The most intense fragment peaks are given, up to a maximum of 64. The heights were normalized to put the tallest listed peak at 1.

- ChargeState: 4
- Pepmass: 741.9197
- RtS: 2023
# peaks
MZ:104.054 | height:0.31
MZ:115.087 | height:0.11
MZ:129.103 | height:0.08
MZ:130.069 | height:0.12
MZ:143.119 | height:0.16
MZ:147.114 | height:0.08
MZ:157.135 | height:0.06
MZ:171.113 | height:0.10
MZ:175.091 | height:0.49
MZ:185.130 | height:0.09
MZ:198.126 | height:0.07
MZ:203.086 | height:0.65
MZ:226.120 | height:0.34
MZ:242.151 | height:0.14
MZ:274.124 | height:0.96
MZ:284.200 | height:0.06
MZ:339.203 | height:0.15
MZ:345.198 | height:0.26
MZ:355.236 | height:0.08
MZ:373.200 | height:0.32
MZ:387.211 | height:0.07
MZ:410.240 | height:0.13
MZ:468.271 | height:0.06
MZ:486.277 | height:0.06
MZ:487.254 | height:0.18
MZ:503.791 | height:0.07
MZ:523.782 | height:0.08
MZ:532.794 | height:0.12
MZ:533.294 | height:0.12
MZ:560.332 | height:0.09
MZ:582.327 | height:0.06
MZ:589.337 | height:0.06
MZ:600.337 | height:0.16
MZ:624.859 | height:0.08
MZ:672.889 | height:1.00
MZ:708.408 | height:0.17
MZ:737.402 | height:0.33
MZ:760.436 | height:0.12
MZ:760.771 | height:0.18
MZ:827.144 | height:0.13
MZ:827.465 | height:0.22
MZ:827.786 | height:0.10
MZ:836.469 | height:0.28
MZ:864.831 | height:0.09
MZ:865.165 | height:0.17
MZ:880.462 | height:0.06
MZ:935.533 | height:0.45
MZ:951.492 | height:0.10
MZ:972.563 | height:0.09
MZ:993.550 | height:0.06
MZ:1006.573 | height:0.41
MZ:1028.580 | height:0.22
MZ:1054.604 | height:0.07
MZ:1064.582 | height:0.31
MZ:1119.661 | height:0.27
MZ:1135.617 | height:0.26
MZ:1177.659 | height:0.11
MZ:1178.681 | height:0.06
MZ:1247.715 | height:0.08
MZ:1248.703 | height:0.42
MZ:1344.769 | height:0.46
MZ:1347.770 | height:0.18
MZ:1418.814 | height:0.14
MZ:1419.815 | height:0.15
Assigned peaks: y12(2+) 672.889, b3 274.124, b2 203.086, a2 175.091, y12 1344.769, y8 935.533, y9 1006.573, internal PQ 226.120, y6 737.402, immonium M 104.054, y7 836.469, y10 1119.661, y21(3+)+i 760.771, y4 487.254, y13(2+) 708.408, y5 600.337, internal AV-CO 143.119, internal PQL 339.203, internal QL 242.151, internal LAPQ 410.240, y21(3+) 760.436, y2-NH3(2+) 130.069, internal AV 171.113, internal LA 185.130, y10(2+) 560.332, internal AAVL 355.236, y1-H2O 129.103, y1 147.114, y11 1247.715, y9(2+) 503.791, internal PQ-CO 198.126, b5 486.277, y5-H2O 582.327, internal AVL 284.200, y8(2+) 468.271, internal LA-CO 157.135
Candidate sequences: {"MAAVLAEPRPELSALAPQLAVVHINPEK": "99%"}
Molecular formula: C133H222N36O38S
Theoretical neutral mass: 2963.6266 Da
Share of listed intensity explained: 67%
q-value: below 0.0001
From protein: Polyribonucleotide nucleotidyltransferase (pnp, A0A4V0YQN0)
Location: 543-570
Measured neutral mass: 2963.650 Da
Order taken from the database: M1-A2, V4-L5, A6-E7, P8-L15, N25-E27

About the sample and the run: Peptides were produced with trypsin as the protease. Measured on Orbitrap Exploris 480 (HCD).